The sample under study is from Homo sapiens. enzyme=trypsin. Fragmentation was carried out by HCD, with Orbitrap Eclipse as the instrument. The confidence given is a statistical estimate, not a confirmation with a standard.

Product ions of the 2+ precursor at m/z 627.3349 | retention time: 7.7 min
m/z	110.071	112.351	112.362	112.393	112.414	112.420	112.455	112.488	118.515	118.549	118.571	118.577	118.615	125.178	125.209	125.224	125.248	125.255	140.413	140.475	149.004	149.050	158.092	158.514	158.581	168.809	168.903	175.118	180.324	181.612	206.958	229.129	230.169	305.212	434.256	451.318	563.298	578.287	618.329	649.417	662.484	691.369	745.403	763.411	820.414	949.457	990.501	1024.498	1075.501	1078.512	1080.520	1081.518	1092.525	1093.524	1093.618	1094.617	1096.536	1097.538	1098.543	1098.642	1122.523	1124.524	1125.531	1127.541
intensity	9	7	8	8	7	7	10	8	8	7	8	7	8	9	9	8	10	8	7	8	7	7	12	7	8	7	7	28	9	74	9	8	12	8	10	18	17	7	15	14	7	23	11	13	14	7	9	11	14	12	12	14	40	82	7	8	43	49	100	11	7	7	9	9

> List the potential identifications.
[TMTpro]-EELSASSAR (confidence 99%)

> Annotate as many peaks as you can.
y1 175.118
y6 578.287
y7 691.369
y8 820.414
b1 434.256
b2 563.298
b4 763.411
y1-NH3 158.092
y2-NH3 229.129
b4-H2O 745.403
b7-H2O 990.501
parent-H2O++ 618.329
whole tag 305.212

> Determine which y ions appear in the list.
y1, y6, y7 and y8.

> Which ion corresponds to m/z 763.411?
The ion b4 gives the peak at m/z 763.411; it corresponds to the first 4 residues (EELS), charge 1+.

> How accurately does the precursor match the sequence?
The m/z should be 627.3365 in theory, so the error is -2.5 ppm.